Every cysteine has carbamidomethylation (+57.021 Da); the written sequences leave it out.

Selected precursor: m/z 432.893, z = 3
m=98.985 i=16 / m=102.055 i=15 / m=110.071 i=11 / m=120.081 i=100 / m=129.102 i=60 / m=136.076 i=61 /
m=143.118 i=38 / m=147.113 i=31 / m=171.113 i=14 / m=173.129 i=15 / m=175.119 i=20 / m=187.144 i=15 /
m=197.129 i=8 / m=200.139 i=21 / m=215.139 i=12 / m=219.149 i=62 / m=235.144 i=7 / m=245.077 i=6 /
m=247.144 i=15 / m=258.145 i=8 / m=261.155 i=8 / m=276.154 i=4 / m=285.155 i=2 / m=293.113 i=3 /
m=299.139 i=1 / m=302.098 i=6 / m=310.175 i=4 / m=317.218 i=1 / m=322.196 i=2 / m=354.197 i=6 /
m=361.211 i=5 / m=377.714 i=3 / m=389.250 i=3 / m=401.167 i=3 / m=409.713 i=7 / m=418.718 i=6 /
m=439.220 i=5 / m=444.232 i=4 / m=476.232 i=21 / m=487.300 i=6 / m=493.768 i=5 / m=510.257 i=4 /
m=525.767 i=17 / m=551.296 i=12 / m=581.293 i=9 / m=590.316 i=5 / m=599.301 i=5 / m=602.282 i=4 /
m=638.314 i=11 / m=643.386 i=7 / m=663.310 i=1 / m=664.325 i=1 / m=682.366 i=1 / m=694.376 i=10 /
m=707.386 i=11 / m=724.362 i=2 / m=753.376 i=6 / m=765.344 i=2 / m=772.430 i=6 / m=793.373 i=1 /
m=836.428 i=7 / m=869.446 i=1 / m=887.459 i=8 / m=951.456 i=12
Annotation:
175.119,y1 +R
551.296,y4 +TM(ox)K
276.154,y4(2+)
707.386,y6 +GV
354.197,y6(2+)
836.428,y7 +E
418.718,y7(2+)
951.456,y8 +D
476.232,y8(2+)
525.767,y9(2+) +V
599.301,y10(2+) +F
247.144,b2 +VF
487.300,y4-CH4SO
643.386,y6-CH4SO
322.196,y6-CH4SO(2+)
772.430,y7-CH4SO
409.713,y7-H2O(2+)
887.459,y8-CH4SO
444.232,y8-CH4SO(2+)
493.768,y9-CH4SO(2+)
219.149,a2
258.145,int(GVT)
302.098,int(DEG)
401.167,int(VDEG)
102.055,imm(E)
120.081,imm(F)
Match: VFVDEGVTM(ox)KR
P(correct): 99%
Elemental formula: C56H93N15O18S
Calculated monoisotopic mass: 1295.6544 Da
Share of listed intensity explained: 48%
Bond coverage: 7 of 10
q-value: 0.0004
Neutral mass: 1295.657 Da
Residues the ladder does not order: G6-V7, T8-K10

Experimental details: Protein cleavage by trypsin. The instrument in this experiment was Q Exactive HF.